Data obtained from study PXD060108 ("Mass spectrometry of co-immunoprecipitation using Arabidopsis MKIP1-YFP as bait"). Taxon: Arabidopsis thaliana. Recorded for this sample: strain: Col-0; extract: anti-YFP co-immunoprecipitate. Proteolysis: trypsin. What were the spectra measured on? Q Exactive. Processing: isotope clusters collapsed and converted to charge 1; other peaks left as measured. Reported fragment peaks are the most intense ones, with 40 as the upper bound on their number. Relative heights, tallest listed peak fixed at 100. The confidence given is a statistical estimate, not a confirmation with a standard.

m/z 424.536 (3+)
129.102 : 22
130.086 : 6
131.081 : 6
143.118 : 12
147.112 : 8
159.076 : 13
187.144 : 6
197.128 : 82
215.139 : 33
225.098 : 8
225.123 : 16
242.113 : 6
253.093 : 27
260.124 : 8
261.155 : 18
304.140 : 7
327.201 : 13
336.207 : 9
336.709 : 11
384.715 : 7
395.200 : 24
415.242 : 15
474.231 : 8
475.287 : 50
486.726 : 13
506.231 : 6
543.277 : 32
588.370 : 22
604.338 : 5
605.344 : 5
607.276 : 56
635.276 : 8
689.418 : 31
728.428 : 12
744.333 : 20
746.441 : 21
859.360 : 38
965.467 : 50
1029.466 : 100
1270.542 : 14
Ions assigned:
147.112 y1
607.276 y5
304.140 y5²⁺
744.333 y6
859.360 y7
486.726 y8²⁺
1029.466 y9
129.102 y1-H2O
130.086 y1-NH3
543.277 y5-CH4SO
965.467 y9-CH4SO
506.231 y9-H2O²⁺
225.123 b2-H2O
215.139 a2
Putative peptide: ELGLDHPDTM(ox)K (confidence 99%)
Molecular formula: C53H86N14O20S; Theoretical neutral mass: 1270.5864 Da; Intensity explained: 48%; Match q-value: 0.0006; Residues whose order the peaks leave open: E1-L2, P7-M10